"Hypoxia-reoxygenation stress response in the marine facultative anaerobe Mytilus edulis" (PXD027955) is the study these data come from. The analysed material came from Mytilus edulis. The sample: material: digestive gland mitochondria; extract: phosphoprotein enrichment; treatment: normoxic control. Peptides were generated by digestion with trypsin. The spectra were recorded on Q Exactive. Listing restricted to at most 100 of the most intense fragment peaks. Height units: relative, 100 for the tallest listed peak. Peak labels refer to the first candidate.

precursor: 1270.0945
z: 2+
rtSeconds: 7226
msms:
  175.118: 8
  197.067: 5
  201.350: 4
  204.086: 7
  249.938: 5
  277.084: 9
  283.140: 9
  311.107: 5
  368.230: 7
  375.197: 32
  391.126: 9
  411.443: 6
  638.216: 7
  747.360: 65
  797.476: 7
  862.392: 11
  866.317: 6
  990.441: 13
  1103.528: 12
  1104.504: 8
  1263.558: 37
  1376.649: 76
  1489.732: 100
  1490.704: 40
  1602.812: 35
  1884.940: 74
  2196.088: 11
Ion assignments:
1489.732: y13
1376.649: y12
1884.940: y17
747.360: y7
1263.558: y11
1602.812: y14
375.197: y3
990.441: y9
1103.528: y10
862.392: y8
277.084: internal M(+15.99)E
283.140: internal PNA
391.126: internal M(+15.99)EN
175.118: y1
638.216: b5-NH3
311.107: internal YM(+15.99)
Proposed sequence: TYM(+15.99)ENPNAIILC(+57.02)IQDGSLDAER (99%)
PTMs: oxidation on M3 and carbamidomethylation on C12
Explained intensity: 83%
Bond coverage: 11 of 21
Protein match: Dynamin-like GTPase OPA1, mitochondrial (MEDL_40727, A0A8S3TBF0)
Position in protein: 176-197
Residues whose order the peaks leave open: T1-N5, P6-A8, G16-D19, A20-E21